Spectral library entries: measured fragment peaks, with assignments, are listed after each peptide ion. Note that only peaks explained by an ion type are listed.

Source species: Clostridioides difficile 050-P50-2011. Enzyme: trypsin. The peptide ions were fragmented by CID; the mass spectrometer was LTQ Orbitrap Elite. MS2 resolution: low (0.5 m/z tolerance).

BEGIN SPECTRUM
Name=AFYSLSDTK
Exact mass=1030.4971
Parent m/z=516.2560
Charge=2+
     Ion m/z            I          Ion
       191.1          168         a(2)
       219.1          193         b(2)
       248.2           32         y(2)
       363.2           56         y(3)
       382.2           95         b(3)
       383.3           10     b(3) M+1
       407.3          116      y(7)^2+
       450.3          173         y(4)
       469.3           56         b(4)
       480.7           45      y(8)^2+
       507.4          300  prec-H2O^2+
       563.4          115         y(5)
       582.3           65         b(5)
       583.4           19     b(5) M+1
       650.4          379         y(6)
       669.4           32         b(6)
       784.4           48         b(7)
       785.3           12     b(7) M+1
       795.5           51     y(7)-H2O
       813.5         1000         y(7)
       814.5          258     y(7) M+1
       885.6           24         b(8)
END SPECTRUM
Confidence: very high, 99%

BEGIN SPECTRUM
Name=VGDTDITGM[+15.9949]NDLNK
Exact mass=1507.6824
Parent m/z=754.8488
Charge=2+
     Ion m/z            I          Ion
       374.3           45         y(3)
       470.2          126     b(5)-H2O
       488.1          122         b(5)
       489.3           61         y(4)
       583.3          197     b(6)-H2O
       601.3          278         b(6)
       619.3           63     y(11)^2+
       684.4          123     b(7)-H2O
       702.4          105         b(7)
       703.4           46     b(7) M+1
       705.6          171     y(13)^2+
       741.5           61     b(8)-H2O
       746.1          211  prec-H2O^2+
       807.4          650         y(7)
       808.4          193     y(7) M+1
       891.5           47     y(8)-NH3
       906.5           52         b(9)
       908.4         1000         y(8)
       909.4          467     y(8) M+1
      1020.4           51        b(10)
      1021.5          287         y(9)
      1022.6          112     y(9) M+1
      1135.5           82        b(11)
      1136.6          141        y(10)
      1137.6           65    y(10) M+1
      1345.6           46    b(13)-NH3
END SPECTRUM
Confidence: very high, 99%

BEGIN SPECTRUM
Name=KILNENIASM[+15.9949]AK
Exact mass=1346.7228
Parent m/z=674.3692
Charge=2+
     Ion m/z            I          Ion
       452.2          456         y(4)
       453.3          104     y(4) M+1
       523.2          372         y(5)
       524.2          141     y(5) M+1
       665.2          454  prec-H2O^2+
       750.5          395         y(7)
       751.5          113     y(7) M+1
       808.4          190     b(7)-NH3
       825.6          148         b(7)
       879.5          314         y(8)
       896.6          221         b(8)
       897.6          117     b(8) M+1
       993.5          601         y(9)
       994.6          221     y(9) M+1
      1106.5         1000        y(10)
      1107.6          675    y(10) M+1
      1219.7          390        y(11)
      1220.7          197    y(11) M+1
END SPECTRUM
Confidence: very high, 99%

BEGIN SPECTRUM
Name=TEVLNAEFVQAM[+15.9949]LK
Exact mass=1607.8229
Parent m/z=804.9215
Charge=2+
     Ion m/z            I          Ion
       407.3          455         y(3)
       478.3          353         y(4)
       606.4          450         y(5)
       705.4          646         y(6)
       796.1          684  prec-H2O^2+
       852.6         1000         y(7)
       853.6          324     y(7) M+1
       981.6          804         y(8)
       982.7          255     y(8) M+1
      1003.7          437         b(9)
      1052.6          345         y(9)
      1113.7          258    b(10)-H2O
      1166.7          468        y(10)
      1167.6          360    y(10) M+1
END SPECTRUM
Confidence: very high, 99%